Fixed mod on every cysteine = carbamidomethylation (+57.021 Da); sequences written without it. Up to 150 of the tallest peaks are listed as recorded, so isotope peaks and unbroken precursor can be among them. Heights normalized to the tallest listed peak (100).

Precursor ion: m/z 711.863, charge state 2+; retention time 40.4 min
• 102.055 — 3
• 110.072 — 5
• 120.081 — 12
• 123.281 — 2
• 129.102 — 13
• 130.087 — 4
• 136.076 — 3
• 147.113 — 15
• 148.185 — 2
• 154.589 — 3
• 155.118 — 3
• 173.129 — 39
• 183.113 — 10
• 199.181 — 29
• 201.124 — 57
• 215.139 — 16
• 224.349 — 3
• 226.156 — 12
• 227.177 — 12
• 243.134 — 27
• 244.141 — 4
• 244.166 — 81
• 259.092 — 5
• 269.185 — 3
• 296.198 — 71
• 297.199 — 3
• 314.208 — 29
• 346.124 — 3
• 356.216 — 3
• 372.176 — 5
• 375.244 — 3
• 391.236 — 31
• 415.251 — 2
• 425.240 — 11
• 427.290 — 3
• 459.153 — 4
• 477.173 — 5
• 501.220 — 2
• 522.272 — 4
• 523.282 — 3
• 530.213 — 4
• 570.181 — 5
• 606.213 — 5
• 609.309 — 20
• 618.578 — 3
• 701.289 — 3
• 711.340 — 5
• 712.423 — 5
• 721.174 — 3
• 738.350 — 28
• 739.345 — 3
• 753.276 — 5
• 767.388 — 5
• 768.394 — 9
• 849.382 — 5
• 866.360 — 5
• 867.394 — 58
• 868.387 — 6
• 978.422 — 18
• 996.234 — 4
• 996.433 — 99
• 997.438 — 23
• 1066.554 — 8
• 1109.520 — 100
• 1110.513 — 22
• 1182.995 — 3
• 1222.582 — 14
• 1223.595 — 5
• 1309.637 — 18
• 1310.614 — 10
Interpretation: LSILEEESMFPK
Reliability: very strong
Elemental formula: C64H103N13O21S | Backbone bonds with an ion: 11 of 11 | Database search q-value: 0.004 | Protein match: Myosin heavy chain, muscle (ANN_16030, A0ABQ8SHU0) | Protein's organism: Periplaneta americana | Peptide ends: one end was not made by the enzyme | Order taken from the database: none
Identified fragments: y9 = 1109.520; y8 = 996.433; y2 = 244.166; b3-H2O = 296.198; y7 = 867.394; b2 = 201.124; a2 = 173.129; y3 = 391.236; b3 = 314.208; int. IL-CO = 199.181; y6 = 738.350; int. LE = 243.134; y8 isotope = 997.438; y5 = 609.309; y11 = 1309.637; y8-H2O = 978.422; int. LE-CO = 215.139; y1 = 147.113; y1-H2O = 129.102; y2-H2O = 226.156; imm. F = 120.081; int. IL = 227.177; b2-H2O = 183.113; int. EE = 259.092; y7-H2O = 849.382; int. LEE = 372.176; y1-NH3 = 130.087; y4 = 522.272; b3-H2O isotope = 297.199; int. ILE = 356.216; int. EES = 346.124; imm. E = 102.055; b4 = 427.290; int. LEEE = 501.220

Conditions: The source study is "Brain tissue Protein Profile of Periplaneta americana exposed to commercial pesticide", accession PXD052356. Organism of origin: Periplaneta americana. Enzyme used for proteolysis: trypsin. Spectra from Q Exactive, fragmentation method HCD.